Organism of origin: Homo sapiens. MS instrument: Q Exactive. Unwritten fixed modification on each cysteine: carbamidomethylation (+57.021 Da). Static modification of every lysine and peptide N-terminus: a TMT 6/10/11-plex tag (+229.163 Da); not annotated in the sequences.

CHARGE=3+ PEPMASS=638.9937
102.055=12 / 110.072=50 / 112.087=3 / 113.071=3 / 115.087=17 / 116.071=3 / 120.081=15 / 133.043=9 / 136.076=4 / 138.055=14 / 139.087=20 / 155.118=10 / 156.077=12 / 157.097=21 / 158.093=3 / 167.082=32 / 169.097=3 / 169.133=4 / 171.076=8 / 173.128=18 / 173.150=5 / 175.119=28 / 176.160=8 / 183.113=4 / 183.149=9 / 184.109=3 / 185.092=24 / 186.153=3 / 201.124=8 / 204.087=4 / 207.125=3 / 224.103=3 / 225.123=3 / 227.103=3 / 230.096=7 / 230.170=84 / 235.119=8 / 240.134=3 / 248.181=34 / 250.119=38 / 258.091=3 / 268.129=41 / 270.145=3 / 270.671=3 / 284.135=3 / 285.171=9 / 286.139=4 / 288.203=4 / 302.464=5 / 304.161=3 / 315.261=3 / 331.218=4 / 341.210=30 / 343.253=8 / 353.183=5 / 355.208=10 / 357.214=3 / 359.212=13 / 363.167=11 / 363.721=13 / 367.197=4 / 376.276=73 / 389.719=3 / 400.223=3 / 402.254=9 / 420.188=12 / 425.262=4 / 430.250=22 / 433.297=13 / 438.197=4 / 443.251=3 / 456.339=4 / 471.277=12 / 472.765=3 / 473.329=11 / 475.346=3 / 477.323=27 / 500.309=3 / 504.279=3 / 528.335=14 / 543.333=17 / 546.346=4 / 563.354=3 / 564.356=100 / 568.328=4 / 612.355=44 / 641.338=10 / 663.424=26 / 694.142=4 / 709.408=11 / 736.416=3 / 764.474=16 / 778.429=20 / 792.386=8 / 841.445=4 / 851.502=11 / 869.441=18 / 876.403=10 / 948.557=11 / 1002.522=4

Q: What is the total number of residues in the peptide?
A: It has 13 residues.

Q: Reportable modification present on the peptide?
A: Yes. Modification(s): phosphorylation on S4.

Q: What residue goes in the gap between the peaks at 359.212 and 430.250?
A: With a residue mass of 71.037, alanine (A) matches the gap of 71.038.

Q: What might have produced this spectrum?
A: {"EALS[Phospho]PCPSTVSTK": "99%"}

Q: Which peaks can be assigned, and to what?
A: 376.276 = y1+ | 477.323 = y2+ | 564.356 = y3+ | 663.424 = y4+ | 764.474 = y5+ | 851.502 = y6+ | 948.557 = y7+ | 359.212 = b1+ | 430.250 = b2+ | 543.333 = b3+ | 546.346 = y3-H2O+ | 612.355 = b4-H3PO4+ | 709.408 = b5-H3PO4+ | 869.441 = b6-H3PO4+ | 331.218 = a1+ | 402.254 = a2+ | 268.129 = int. PST-H2O | 286.139 = int. PST | 102.055 = E immonium | 133.043 = C(cam) immonium | 230.170 = intact tag

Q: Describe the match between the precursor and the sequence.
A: m/z calculated: 638.9931. Resulting error: +0.9 ppm.

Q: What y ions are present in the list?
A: y1, y2, y3, y4, y5, y6 and y7.